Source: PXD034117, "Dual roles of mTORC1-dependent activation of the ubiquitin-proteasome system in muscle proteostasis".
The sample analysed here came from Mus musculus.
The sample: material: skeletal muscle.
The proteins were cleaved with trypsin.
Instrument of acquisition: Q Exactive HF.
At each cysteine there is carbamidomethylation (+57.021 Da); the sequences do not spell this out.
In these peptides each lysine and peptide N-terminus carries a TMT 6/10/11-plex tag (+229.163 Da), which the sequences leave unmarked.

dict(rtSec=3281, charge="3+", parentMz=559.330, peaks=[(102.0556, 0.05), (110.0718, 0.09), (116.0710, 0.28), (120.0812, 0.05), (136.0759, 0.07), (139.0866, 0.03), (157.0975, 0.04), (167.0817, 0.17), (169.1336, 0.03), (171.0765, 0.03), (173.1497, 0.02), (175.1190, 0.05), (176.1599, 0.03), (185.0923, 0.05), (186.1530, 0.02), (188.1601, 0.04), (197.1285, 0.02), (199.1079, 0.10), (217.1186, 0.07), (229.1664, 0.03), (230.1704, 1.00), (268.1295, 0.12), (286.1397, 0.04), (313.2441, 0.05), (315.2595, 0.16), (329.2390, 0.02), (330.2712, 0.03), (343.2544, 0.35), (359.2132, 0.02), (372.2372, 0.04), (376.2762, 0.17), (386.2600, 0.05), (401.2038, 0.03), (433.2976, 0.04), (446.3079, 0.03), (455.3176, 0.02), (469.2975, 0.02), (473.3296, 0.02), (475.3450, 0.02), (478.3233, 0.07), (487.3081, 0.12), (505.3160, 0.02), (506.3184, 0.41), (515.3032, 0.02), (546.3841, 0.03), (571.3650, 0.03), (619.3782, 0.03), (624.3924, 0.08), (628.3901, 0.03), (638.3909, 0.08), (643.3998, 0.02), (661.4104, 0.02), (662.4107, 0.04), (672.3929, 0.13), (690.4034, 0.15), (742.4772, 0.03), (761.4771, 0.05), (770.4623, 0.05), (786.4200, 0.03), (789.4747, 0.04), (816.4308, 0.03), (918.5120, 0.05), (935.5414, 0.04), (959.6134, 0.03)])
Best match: LYPSVEKPSTP
Posterior probability: 99%
Next best: none close
Modified residues: only the fixed ones; Calculated mass: 1674.9598 Da; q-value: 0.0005; Taxon: Mus musculus; Measured neutral mass: 1674.968 Da
Annotated peaks: 230.1704 intact tag, 506.3184 b_2, 343.2544 b_1, 116.0710 y_1, 315.2595 a_1, 690.4034 b_4, 672.3929 b_4-H2O, 199.1079 y_2-H2O, 638.3909 b_7^2, 217.1186 y_2, 136.0759 imm(Y), 478.3233 a_2, 102.0556 imm(E), 918.5120 b_6, 770.4623 PSVEK internal, 761.4771 a_5, 789.4747 b_5, 662.4107 a_4, 286.1397 y_3-H2O, 401.2038 y_4, 643.3998 KPST internal